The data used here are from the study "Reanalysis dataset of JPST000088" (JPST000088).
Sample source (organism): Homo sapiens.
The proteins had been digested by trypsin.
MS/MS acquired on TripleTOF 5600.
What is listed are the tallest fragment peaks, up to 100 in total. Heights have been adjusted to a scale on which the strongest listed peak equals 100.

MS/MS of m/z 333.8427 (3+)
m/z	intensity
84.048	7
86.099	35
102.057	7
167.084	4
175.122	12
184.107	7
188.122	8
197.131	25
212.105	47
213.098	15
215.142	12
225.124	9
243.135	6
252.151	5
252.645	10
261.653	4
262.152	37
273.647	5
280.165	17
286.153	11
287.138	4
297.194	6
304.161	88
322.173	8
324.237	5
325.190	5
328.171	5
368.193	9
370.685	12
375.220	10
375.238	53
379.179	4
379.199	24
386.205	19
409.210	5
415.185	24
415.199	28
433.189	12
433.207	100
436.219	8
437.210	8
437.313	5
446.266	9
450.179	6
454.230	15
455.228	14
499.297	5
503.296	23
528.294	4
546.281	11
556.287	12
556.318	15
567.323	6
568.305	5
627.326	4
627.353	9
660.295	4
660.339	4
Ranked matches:
- ELPNIEER, 99%
Formula: C42H70N12O16
Calculated mass: 998.5033 Da
Intensity explained: 55%
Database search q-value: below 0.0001
From protein: Collagen alpha-3(VI) chain (COL6A3, P12111)
Position in protein: 1601-1608
Residues whose order the peaks leave open: E1-L2
Peak identities:
- Imm-L/I, 86.099
- a1, 102.057
- y1, 175.122
- int. PN-CO, 184.107
- int. PN, 212.105
- a2, 215.142
- b2-H2O, 225.124
- b2, 243.135
- y4²⁺, 273.647
- y2-H2O, 286.153
- y2-NH3, 287.138
- y2, 304.161
- b3-H2O, 322.173
- int. LPN, 325.190
- precursor-NH3³⁺, 328.171
- y6-NH3²⁺, 370.685
- y6²⁺, 379.199
- y3-H2O, 415.199
- y3, 433.207
- b4-H2O, 436.219
- b4-NH3, 437.210
- b4, 454.230
- y4, 546.281
- b5, 567.323
- y5, 660.339